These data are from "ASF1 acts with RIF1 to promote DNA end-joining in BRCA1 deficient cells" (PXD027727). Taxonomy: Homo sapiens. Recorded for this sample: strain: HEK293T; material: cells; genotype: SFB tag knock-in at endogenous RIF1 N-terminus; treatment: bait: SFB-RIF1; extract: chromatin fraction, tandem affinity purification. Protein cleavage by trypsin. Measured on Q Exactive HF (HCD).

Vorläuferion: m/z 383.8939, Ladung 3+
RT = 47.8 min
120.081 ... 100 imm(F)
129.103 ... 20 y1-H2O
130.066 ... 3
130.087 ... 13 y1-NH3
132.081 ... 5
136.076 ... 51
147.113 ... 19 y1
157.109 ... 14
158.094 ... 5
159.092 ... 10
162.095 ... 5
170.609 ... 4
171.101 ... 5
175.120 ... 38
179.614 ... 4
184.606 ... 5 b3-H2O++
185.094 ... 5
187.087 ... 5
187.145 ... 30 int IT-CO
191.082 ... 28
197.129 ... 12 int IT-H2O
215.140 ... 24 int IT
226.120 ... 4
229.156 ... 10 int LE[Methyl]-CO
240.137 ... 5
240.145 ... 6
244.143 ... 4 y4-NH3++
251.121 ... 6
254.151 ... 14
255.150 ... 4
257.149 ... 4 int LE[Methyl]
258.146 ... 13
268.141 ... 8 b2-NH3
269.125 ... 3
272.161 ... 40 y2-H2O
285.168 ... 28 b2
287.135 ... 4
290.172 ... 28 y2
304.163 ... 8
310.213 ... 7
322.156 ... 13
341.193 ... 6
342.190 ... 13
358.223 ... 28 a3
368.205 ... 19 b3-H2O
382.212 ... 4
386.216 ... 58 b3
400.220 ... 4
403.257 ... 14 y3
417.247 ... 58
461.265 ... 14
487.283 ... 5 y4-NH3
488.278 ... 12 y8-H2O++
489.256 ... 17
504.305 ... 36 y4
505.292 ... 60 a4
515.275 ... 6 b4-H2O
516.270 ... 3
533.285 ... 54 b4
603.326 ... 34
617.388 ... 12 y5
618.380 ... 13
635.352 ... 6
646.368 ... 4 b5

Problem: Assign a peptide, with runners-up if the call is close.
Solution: RQTFITLE[Methyl]K (90%)